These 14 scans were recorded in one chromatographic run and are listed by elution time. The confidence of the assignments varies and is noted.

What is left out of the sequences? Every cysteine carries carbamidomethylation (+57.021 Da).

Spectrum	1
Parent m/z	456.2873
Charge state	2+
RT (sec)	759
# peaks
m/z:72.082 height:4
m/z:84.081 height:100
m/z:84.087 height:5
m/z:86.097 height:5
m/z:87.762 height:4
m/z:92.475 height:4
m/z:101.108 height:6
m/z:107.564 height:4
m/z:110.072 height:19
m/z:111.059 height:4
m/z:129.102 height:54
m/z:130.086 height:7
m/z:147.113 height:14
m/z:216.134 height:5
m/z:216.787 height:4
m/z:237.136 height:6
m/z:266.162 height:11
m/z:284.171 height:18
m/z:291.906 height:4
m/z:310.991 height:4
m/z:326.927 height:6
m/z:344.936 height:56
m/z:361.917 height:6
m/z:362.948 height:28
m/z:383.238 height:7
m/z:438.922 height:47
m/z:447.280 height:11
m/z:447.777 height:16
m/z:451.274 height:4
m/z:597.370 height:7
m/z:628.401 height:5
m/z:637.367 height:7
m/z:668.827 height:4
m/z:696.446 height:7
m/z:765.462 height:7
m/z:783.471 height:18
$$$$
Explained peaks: 84.08 = immonium K-NH3, 129.10 = y(1)-H2O, 110.07 = immonium H, 783.47 = y(7), 284.17 = y(2), 447.78 = parent-NH3++, 147.11 = y(1), 447.28 = parent-H2O++, 266.16 = y(2)-H2O, 597.37 = y(5), 383.24 = y(3), 696.45 = y(6), 130.09 = y(1)-NH3, 765.46 = b(7), 101.11 = a(1), 628.40 = b(6), 216.13 = b(2), 86.10 = immonium L/I, 72.08 = immonium V
First choice: KSVTLVHK
Reliability: 99%
Modified residues: none
Elemental formula: C41H74N12O11
Precursor mass error: +0.1 ppm
Organism: Bacillus atrophaeus
Order not shown by the fragments: T4-L5

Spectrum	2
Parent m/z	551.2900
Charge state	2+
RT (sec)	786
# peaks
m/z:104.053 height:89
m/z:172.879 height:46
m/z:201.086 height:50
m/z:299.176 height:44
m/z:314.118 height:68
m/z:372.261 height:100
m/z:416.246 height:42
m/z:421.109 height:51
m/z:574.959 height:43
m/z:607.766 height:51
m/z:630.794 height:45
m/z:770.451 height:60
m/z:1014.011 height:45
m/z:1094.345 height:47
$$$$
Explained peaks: 372.26 = y(3), 104.05 = immonium M, 314.12 = b(3)-H2O, 770.45 = y(8), 201.09 = b(2)
First choice: EAMAGQAAPKK
Reliability: 90%
Modified residues: none
Elemental formula: C46H80N14O15S
Precursor mass error: +0.6 ppm
Organism: Bacillus atrophaeus
Order not shown by the fragments: E1-A2, A4-A8, P9-K11

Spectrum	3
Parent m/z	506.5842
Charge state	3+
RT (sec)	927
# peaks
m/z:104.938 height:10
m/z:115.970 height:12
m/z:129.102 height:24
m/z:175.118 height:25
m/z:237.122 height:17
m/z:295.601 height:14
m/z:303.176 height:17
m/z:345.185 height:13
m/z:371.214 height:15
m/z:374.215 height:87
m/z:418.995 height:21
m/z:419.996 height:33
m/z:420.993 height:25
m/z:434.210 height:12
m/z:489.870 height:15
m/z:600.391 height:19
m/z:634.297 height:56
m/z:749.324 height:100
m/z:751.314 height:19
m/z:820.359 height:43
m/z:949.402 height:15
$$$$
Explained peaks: 749.32 = y(6), 374.22 = y(3), 634.30 = y(5), 820.36 = y(7), 175.12 = y(1), 129.10 = b(2)++, 303.18 = y(2), 949.40 = y(8), 434.21 = b(8)-NH3++
First choice: KKTPNEADEMAQR
Reliability: 99%
Modified residues: none
Elemental formula: C61H104N20O23S
Precursor mass error: +0.2 ppm
Organism: Bacillus atrophaeus
Order not shown by the fragments: T3-N5, E9-M10

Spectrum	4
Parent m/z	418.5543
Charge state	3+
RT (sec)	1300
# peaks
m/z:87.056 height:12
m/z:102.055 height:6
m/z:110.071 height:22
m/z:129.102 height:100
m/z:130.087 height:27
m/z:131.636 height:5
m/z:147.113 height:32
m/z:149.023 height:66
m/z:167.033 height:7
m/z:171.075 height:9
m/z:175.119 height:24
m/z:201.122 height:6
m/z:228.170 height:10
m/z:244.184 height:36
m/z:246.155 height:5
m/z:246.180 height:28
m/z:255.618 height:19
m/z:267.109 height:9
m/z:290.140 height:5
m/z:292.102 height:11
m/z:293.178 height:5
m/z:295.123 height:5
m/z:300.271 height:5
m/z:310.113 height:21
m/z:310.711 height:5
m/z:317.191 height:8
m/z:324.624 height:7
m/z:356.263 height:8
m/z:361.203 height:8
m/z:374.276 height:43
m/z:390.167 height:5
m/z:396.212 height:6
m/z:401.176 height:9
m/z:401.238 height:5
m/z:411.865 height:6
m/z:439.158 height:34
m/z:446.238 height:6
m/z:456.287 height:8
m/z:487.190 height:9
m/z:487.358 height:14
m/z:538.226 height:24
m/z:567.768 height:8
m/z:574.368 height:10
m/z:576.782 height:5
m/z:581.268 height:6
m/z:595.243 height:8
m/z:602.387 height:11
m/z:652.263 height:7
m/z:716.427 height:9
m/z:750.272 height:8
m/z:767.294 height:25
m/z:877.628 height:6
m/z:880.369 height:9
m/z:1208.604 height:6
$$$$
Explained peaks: 129.10 = y(1)-H2O, 374.28 = y(3), 244.18 = y(4)++, 439.16 = b(4), 147.11 = y(1), 246.18 = y(2), 130.09 = y(1)-NH3, 767.29 = b(7), 538.23 = b(5), 110.07 = immonium H, 310.11 = b(3), 487.36 = y(4), 87.06 = immonium N, 602.39 = y(5), 292.10 = b(3)-H2O, 228.17 = y(2)-H2O, 267.11 = HE internal, 716.43 = y(6), 880.37 = b(8), 361.20 = y(9)+++, 750.27 = b(7)-NH3, 356.26 = y(3)-H2O, 652.26 = b(6), 102.06 = immonium E, 293.18 = y(5)-NH3++
First choice: GDHEVNDIKVK
Reliability: 99%
Modified residues: none
Elemental formula: C53H88N16O19
Precursor mass error: -0.1 ppm
Organism: Bacillus atrophaeus
Order not shown by the fragments: G1-D2

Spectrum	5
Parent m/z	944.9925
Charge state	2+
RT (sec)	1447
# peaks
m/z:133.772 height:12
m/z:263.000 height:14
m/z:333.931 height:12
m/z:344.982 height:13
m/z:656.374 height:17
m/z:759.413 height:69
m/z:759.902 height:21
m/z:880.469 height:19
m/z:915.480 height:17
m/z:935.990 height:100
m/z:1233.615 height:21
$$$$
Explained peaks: 935.99 = parent-H2O++, 759.41 = y(14)++, 1233.62 = y(12), 880.47 = y(16)++, 656.37 = b(5)
First choice: ELEKRPYAPGPHGPGQR
Reliability: 60%

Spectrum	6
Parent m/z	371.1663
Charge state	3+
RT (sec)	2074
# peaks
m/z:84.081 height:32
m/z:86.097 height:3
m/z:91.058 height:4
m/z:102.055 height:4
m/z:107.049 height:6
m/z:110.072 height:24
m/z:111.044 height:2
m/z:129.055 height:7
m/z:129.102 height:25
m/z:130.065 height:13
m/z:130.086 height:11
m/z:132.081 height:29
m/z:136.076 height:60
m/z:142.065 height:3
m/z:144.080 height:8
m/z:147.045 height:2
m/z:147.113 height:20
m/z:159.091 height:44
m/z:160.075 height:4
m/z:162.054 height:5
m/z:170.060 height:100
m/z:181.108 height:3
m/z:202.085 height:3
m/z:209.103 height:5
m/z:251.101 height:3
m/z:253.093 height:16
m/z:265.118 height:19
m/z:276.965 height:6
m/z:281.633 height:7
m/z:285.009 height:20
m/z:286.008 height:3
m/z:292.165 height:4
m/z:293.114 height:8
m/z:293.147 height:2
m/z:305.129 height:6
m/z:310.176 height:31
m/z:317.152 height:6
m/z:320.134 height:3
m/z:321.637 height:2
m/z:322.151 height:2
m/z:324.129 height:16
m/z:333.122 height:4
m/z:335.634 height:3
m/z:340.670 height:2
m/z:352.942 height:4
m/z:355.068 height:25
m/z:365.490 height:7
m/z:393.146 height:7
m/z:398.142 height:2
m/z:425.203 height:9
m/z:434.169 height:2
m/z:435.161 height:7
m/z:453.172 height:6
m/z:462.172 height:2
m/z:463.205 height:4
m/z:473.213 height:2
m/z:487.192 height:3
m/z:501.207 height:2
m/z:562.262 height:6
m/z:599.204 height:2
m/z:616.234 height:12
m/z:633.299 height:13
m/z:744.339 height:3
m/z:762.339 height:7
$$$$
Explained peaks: 136.08 = immonium Y, 159.09 = immonium W, 84.08 = immonium K-NH3, 310.18 = y(2), 129.10 = y(1)-H2O, 110.07 = immonium H, 147.11 = y(1), 324.13 = AHD internal, 633.30 = y(5), 130.09 = y(1)-NH3, 425.20 = y(3), 762.34 = y(6), 281.63 = y(4)++, 365.49 = parent-NH3+++, 317.15 = y(5)++, 453.17 = EAHD internal, 562.26 = y(4), 292.17 = y(2)-H2O, 102.06 = immonium E, 463.21 = y(7)++, 487.19 = AHDY internal, 501.21 = YEAH internal, 293.15 = y(2)-NH3, 322.15 = a(2)
First choice: WYEAHDYK
Reliability: 99%
Modified residues: none
Elemental formula: C53H66N12O15
Precursor mass error: +0.0 ppm
Organism: Bacillus atrophaeus
Order not shown by the fragments: none

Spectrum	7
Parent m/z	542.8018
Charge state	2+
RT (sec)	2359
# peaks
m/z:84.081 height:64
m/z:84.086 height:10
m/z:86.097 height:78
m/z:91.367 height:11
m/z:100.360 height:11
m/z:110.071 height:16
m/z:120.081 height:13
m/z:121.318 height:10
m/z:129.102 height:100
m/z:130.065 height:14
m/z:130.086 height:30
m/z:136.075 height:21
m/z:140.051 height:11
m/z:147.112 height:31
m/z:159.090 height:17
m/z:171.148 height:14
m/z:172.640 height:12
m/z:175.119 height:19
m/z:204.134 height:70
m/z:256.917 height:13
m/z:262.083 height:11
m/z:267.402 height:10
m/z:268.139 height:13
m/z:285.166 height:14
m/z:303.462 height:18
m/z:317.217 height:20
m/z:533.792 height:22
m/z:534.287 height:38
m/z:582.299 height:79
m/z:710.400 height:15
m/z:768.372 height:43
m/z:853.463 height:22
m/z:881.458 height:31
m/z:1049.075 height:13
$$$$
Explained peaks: 129.10 = y(1)-H2O, 582.30 = b(5), 86.10 = immonium L/I, 204.13 = y(2), 84.08 = immonium K-NH3, 768.37 = b(6), 534.29 = parent-NH3++, 881.46 = b(7), 147.11 = y(1), 130.09 = y(1)-NH3, 533.79 = parent-H2O++, 853.46 = a(7), 317.22 = y(3), 159.09 = immonium W, 285.17 = b(2), 268.14 = b(2)-NH3
First choice: QRPAEWLGK
Reliability: 90%
Modified residues: none
Elemental formula: C49H77N15O13
Precursor mass error: +6.0 ppm
Organism: Bacillus atrophaeus
Order not shown by the fragments: Q1-R2, P3-E5

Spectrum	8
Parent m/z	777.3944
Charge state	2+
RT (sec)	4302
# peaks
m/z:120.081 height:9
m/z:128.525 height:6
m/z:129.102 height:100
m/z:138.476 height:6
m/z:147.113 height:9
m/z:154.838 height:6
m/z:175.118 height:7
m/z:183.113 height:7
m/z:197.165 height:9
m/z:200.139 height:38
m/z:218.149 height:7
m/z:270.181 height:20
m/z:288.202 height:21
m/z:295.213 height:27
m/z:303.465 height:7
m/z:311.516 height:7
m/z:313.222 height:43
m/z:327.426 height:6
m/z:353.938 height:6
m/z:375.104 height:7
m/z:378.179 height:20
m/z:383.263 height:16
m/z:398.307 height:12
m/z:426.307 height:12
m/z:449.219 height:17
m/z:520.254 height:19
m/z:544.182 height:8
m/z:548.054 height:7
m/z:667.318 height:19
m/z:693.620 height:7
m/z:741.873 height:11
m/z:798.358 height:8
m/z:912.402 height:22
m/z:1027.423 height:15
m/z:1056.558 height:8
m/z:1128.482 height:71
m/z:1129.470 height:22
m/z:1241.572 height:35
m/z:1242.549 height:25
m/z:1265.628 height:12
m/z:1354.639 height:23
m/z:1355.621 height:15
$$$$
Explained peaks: 129.10 = y(1)-H2O, 1128.48 = y(10), 313.22 = b(3), 200.14 = b(2), 1241.57 = y(11), 295.21 = b(3)-H2O, 1354.64 = y(12), 912.40 = y(8), 378.18 = y(3), 520.25 = y(5), 667.32 = y(6), 449.22 = y(4), 1027.42 = y(9), 426.31 = b(4), 741.87 = y(13)++, 147.11 = y(1), 120.08 = immonium F, 798.36 = y(7), 218.15 = y(2), 183.11 = b(2)-NH3
First choice: AKLITDNMFAACAK
Reliability: 99%
Modified residues: only the fixed ones
Elemental formula: C67H112N18O20S2
Precursor mass error: +0.0 ppm
Organism: Bacillus atrophaeus
Order not shown by the fragments: none

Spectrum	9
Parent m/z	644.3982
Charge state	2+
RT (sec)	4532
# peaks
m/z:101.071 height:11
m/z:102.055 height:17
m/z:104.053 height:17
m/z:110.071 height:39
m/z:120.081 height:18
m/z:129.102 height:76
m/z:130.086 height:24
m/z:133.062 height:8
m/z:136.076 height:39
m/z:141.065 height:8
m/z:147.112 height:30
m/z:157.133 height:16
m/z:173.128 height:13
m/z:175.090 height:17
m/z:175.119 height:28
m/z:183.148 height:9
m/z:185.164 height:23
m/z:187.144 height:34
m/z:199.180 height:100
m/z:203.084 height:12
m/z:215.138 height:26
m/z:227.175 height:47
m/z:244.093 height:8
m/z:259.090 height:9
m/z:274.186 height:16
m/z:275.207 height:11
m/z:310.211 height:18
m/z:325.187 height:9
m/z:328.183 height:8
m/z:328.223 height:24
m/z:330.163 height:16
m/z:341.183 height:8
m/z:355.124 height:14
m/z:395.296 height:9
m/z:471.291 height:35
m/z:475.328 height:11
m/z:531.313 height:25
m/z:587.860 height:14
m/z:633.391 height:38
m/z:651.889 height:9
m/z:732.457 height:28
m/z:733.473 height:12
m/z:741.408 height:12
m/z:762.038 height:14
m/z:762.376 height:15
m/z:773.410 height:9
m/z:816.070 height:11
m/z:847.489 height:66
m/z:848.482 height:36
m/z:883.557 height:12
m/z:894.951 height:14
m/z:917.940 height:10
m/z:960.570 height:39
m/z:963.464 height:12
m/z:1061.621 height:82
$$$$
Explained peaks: 199.18 = a(2), 1061.62 = y(10), 129.10 = y(1)-H2O, 847.49 = y(8), 227.18 = b(2), 960.57 = y(9), 633.39 = y(6), 187.14 = LT-CO internal, 147.11 = y(1), 732.46 = y(7), 215.14 = LT internal, 531.31 = y(10)++, 328.22 = b(3), 130.09 = y(1)-NH3, 310.21 = b(3)-H2O, 330.16 = TLD internal, 587.86 = y(11)++, 475.33 = y(4), 275.21 = y(2)
First choice: LLTLDVSASIKK
Reliability: 99%
Modified residues: none
Elemental formula: C58H106N14O18
Precursor mass error: +0.7 ppm
Organism: Bacillus atrophaeus
Order not shown by the fragments: S7-A8, S9-I10

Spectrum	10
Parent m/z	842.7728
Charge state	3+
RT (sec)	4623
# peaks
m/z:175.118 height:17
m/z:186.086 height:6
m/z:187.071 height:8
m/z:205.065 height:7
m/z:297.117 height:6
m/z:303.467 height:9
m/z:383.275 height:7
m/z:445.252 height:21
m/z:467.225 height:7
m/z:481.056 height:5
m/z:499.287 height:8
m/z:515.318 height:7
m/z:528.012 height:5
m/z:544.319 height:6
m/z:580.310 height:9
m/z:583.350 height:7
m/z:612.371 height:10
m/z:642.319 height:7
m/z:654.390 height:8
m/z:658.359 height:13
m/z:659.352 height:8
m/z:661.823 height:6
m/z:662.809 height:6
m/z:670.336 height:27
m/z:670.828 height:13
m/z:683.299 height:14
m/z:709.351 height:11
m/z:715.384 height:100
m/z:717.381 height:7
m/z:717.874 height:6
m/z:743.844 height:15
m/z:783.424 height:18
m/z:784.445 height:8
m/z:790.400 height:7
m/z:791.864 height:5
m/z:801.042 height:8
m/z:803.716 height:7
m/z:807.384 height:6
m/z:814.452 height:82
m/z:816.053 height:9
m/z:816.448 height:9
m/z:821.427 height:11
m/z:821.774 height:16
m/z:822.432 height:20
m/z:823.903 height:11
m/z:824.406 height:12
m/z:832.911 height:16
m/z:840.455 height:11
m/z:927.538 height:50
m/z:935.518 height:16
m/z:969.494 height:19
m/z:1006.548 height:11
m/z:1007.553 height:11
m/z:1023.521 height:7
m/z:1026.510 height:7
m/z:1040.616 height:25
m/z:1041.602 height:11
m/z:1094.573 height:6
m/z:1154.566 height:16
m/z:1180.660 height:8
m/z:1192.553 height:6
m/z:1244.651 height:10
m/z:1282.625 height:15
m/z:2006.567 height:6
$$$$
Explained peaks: 715.38 = y(7), 814.45 = y(8), 927.54 = y(9), 670.34 = b(13)++, 1040.62 = y(10), 445.25 = y(4), 822.43 = b(8)-H2O, 969.49 = b(9), 783.42 = b(7), 175.12 = y(1), 1154.57 = b(11), 1282.63 = b(12), 743.84 = b(14)++, 658.36 = y(6), 840.46 = b(8), 654.39 = b(6), 187.07 = EG internal, 583.35 = b(5), 1026.51 = b(10), 205.07 = GM(ox) internal, 383.28 = b(3), 544.32 = y(5), 661.82 = b(13)-NH3++, 186.09 = GQ internal, 791.86 = b(15)-NH3++
First choice: LLRAEAEGEGQQGM(ox)LLVGNVGVNR
Reliability: 99%
Modified residues: oxidation on M14
Elemental formula: C105H180N34O36S
Precursor mass error: -2.2 ppm
Organism: Bacillus atrophaeus
Order not shown by the fragments: L1-R3, A4-E5, G21-N23

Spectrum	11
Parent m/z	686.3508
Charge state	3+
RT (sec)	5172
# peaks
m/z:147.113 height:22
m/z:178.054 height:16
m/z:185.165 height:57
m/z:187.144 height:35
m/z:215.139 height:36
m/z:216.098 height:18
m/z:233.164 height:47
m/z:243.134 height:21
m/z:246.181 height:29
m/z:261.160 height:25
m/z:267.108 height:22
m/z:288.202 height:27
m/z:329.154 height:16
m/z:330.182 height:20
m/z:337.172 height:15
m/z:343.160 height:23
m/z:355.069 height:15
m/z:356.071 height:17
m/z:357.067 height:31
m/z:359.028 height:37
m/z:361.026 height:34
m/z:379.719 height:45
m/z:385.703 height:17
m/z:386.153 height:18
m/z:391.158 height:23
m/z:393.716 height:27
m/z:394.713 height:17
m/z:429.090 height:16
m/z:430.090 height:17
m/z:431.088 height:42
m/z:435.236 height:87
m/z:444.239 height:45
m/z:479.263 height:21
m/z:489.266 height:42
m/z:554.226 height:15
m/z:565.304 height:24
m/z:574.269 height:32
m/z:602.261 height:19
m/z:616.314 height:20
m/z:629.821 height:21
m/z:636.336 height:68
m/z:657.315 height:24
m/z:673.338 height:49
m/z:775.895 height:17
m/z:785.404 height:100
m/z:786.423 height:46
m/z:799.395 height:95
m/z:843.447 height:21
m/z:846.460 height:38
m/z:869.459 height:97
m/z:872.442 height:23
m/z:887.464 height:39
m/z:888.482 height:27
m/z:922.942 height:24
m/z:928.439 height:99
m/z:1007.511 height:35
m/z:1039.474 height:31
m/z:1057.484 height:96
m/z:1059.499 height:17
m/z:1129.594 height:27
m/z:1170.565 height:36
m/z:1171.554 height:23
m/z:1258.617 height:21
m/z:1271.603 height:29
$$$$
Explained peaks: 928.44 = y(7), 869.46 = b(8)-H2O, 1057.48 = y(8), 799.40 = y(6), 435.24 = b(8)-H2O++, 636.34 = y(5), 185.17 = a(2), 673.34 = b(6), 786.42 = b(7), 444.24 = b(8)++, 489.27 = y(4), 887.46 = b(8), 215.14 = LT internal, 1170.57 = y(9), 187.14 = LT-CO internal, 1039.47 = y(8)-H2O, 1271.60 = y(10), 246.18 = y(2), 1129.59 = b(10), 393.72 = b(7)++, 922.94 = y(15)++, 565.30 = b(10)++, 391.16 = FNE internal, 343.16 = NEV internal, 267.11 = HE internal, 147.11 = y(1), 629.82 = b(11)++, 243.13 = LE internal, 479.26 = b(4), 616.31 = b(5), 337.17 = b(6)++, 554.23 = EYFN internal
First choice: VIHEHGLTLEEYFNEVK
Reliability: 99%
Modified residues: none
Elemental formula: C94H141N23O29
Precursor mass error: +1.9 ppm
Organism: Bacillus atrophaeus
Order not shown by the fragments: V1-I2, H3-E4, N14-E15

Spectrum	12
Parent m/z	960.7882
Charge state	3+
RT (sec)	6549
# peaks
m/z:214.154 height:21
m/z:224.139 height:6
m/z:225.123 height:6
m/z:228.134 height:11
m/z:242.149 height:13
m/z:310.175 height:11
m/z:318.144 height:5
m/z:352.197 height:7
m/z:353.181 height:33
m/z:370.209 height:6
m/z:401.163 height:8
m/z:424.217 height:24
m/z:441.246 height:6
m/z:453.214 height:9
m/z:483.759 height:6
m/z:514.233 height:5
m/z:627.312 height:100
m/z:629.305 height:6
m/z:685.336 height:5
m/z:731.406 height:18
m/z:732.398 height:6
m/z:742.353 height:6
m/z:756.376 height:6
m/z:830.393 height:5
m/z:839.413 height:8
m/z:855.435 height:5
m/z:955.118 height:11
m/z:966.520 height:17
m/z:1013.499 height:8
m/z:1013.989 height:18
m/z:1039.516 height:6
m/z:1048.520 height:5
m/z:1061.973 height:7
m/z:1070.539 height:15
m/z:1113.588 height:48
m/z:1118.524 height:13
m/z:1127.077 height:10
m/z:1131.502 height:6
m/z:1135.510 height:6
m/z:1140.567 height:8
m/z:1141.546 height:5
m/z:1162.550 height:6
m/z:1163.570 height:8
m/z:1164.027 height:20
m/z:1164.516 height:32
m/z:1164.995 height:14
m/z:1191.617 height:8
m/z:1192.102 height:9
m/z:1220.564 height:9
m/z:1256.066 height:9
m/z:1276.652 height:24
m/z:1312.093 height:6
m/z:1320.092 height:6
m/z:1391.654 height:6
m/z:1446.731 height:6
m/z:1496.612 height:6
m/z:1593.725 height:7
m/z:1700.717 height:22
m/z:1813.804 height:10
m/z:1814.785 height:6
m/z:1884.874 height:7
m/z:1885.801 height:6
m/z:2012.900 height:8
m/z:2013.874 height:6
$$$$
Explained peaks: 627.31 = y(5), 353.18 = b(3)-NH3, 424.22 = b(4)-NH3, 214.15 = a(2), 1164.03 = y(19)++, 1118.52 = b(19)-H2O++, 242.15 = b(2), 955.12 = parent-NH3+++, 228.13 = IN internal, 310.18 = y(2), 1256.07 = y(21)++, 1220.56 = y(20)++, 352.20 = b(3)-H2O, 1061.97 = y(17)++, 441.25 = b(4), 1320.09 = y(22)++, 370.21 = b(3), 224.14 = b(2)-H2O, 1135.51 = y(18)++, 742.35 = y(6), 225.12 = b(2)-NH3, 318.14 = PGY internal
First choice: QIQALGFSYDWDREINTTDPGYYK
Reliability: 90%
Modified residues: none
Elemental formula: C131H186N32O42
Precursor mass error: +0.9 ppm
Organism: Bacillus atrophaeus
Order not shown by the fragments: Q1-I2, S8-T18, P20-Y22, Y23-K24

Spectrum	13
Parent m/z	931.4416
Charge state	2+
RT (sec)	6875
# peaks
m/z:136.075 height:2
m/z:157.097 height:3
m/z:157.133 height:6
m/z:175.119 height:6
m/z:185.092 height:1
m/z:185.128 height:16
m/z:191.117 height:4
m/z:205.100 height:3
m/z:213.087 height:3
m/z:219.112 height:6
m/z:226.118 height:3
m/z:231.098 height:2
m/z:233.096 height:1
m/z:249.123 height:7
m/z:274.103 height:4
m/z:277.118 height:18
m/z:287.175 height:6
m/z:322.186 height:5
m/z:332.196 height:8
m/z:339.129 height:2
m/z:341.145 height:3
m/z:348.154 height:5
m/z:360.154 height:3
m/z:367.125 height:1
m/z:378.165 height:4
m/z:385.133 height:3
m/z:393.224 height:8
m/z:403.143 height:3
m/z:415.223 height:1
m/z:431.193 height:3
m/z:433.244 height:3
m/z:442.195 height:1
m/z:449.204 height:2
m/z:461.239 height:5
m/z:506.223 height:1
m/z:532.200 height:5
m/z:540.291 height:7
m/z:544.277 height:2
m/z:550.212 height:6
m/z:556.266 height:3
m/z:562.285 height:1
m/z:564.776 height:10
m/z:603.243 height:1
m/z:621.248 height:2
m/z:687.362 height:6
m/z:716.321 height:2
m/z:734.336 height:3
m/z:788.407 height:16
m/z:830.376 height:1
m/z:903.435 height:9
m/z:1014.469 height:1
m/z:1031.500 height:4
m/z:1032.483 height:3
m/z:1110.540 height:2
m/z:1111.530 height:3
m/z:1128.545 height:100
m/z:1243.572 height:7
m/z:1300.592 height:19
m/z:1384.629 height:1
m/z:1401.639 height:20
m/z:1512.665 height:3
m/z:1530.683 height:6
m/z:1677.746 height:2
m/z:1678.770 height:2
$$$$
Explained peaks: 1128.55 = y(9), 1401.64 = y(12), 1300.59 = y(11), 277.12 = FE internal, 185.13 = b(2), 788.41 = y(6), 564.78 = y(9)++, 903.44 = y(7), 332.20 = b(3), 393.22 = y(3), 540.29 = y(4), 249.12 = TF internal, 1243.57 = y(10), 219.11 = AF internal, 1530.68 = y(13), 175.12 = y(1), 687.36 = y(5), 157.13 = a(2), 322.19 = y(2), 348.15 = AFE internal, 461.24 = b(4), 1031.50 = y(8), 378.17 = FET internal, 191.12 = AF-CO internal, 274.10 = TGD internal, 341.15 = DPQ internal, 734.34 = b(7), 213.09 = DP internal, 226.12 = PQ internal, 556.27 = y(9)-NH3++, 433.24 = a(4), 403.14 = ETGD internal, 1512.67 = y(13)-H2O, 360.15 = FET-H2O internal, 1110.54 = y(9)-H2O, 1677.75 = y(14), 544.28 = b(5)-H2O, 716.32 = b(7)-H2O, 231.10 = ET internal, 449.20 = AFET internal, 442.20 = PQDT internal, 562.29 = b(5), 830.38 = y(14)-H2O++, 1014.47 = y(8)-NH3, 185.09 = DP-CO internal
First choice: IAFETGDPQDTFFAFR
Reliability: 99%
Modified residues: none
Elemental formula: C87H120N20O26
Precursor mass error: +0.2 ppm
Organism: Bacillus atrophaeus
Order not shown by the fragments: I1-A2

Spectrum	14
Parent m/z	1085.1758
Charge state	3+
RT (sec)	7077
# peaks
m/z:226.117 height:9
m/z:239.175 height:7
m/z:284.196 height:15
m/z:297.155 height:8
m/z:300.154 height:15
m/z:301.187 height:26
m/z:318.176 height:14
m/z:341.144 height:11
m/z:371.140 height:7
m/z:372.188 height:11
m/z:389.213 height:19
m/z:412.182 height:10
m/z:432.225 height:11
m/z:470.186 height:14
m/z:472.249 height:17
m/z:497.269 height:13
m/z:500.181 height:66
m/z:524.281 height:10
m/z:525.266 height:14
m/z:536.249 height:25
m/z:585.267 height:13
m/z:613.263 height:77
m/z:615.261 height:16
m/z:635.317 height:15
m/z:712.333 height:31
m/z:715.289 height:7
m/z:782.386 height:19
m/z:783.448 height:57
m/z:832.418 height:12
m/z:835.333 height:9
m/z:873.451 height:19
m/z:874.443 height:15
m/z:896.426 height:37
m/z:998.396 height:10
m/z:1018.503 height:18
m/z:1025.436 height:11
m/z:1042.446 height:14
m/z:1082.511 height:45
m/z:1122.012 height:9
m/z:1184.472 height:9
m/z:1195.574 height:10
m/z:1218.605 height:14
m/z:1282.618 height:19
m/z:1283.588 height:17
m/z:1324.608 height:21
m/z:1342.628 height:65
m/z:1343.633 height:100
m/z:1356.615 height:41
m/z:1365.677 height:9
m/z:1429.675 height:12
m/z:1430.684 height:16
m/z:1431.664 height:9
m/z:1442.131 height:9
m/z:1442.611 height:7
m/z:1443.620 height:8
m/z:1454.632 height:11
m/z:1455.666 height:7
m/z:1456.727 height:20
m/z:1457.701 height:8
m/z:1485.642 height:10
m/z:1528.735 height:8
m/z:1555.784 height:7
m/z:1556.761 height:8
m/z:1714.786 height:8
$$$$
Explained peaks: 1082.51 = y(9), 1356.62 = y(23)++, 896.43 = y(8), 536.25 = y(5), 1324.61 = y(23)-CH4SO++, 389.21 = y(4), 782.39 = y(7), 1282.62 = y(11), 1018.50 = y(9)-CH4SO, 472.25 = y(5)-CH4SO, 1430.68 = y(12) M+1, 635.32 = y(6), 284.20 = b(3), 470.19 = PQDE internal, 318.18 = y(3), 525.27 = b(6)-NH3, 1429.68 = y(12), 372.19 = y(4)-NH3, 341.14 = PQD internal, 1485.64 = y(26)++, 1195.57 = y(10), 524.28 = b(6)-H2O, 1122.01 = y(19)++, 1442.13 = y(25)++, 1528.74 = y(13), 715.29 = PMHYGE internal
First choice: GILSGNPQDEPMHYGEVFSLWNFVM(ox)AGNK
Reliability: 99%
Modified residues: oxidation on M25
Elemental formula: C146H213N37O44S2
Precursor mass error: +1.4 ppm
Organism: Bacillus atrophaeus
Order not shown by the fragments: G1-L3, G5-N6, P7-E10, P11-E16, G27-K29

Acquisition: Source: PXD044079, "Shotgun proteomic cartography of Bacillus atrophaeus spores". organism=Bacillus atrophaeus ATCC 9372. Recorded for this sample: strain: ATCC 9372; material: spores; extract: SDS-PAGE single band, trypsin digest. Peptides were generated by digestion with trypsin. Data were collected on Q Exactive HF.